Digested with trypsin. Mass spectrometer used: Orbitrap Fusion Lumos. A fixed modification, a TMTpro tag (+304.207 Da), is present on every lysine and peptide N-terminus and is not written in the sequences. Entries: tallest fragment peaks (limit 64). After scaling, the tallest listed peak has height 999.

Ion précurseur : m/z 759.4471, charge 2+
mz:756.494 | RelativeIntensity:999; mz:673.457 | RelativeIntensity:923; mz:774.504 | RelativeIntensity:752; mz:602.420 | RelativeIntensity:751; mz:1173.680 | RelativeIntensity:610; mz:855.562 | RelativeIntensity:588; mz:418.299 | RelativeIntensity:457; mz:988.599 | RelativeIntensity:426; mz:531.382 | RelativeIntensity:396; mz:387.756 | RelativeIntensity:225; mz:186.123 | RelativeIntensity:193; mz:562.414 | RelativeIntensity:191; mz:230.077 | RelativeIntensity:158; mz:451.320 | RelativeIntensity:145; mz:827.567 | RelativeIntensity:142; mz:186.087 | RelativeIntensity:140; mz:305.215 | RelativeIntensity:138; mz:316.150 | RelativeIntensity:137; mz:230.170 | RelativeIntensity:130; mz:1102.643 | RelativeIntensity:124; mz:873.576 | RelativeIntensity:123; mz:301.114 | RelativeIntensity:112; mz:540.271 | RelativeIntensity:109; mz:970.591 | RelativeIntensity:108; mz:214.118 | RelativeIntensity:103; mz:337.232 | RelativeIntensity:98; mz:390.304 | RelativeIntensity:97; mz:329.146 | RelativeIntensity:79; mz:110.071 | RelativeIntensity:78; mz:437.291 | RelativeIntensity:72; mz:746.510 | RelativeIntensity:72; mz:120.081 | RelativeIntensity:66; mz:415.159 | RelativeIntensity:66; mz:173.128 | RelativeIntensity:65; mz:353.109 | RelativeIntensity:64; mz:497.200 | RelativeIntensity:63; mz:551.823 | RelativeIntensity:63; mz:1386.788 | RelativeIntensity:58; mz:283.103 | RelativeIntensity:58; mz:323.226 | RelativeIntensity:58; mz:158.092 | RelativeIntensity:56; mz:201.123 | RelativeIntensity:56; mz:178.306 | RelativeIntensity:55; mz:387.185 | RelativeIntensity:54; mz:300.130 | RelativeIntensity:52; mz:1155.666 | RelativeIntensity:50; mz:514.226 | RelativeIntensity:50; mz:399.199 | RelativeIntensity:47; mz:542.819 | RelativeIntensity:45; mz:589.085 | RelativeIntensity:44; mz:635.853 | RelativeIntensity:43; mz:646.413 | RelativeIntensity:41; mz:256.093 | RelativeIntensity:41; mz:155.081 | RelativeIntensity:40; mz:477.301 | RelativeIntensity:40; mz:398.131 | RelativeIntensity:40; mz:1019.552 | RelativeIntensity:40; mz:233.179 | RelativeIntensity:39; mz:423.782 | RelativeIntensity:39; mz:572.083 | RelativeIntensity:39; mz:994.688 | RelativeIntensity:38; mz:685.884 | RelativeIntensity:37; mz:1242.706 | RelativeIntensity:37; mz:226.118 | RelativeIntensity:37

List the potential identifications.
1. ILAATVDNANVL (99%)

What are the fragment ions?
756.494 = b5-H2O; 673.457 = b4; 774.504 = b5; 602.420 = b3; 1173.680 = b9; 855.562 = b6-H2O; 418.299 = b1; 988.599 = b7; 531.382 = b2; 186.123 = int. NV-CO; 230.077 = int. DN; 186.087 = int. NA; 305.215 = intact tag; 316.150 = int. TVD; 1102.643 = b8; 873.576 = b6; 301.114 = int. DNA; 970.591 = b7-H2O; 214.118 = int. NV; 390.304 = a1; 329.146 = int. VDN; 746.510 = a5; 415.159 = int. DNAN; 173.128 = int. TV-CO; 1386.788 = b11; 158.092 = int. NA-CO; 201.123 = int. TV; 387.185 = int. ATVD; 300.130 = int. NAN; 1155.666 = b9-H2O; 399.199 = int. NANV

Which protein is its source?
Keratin, type I cytoskeletal 14 (Krt14, Q61781), residues 182 to 193.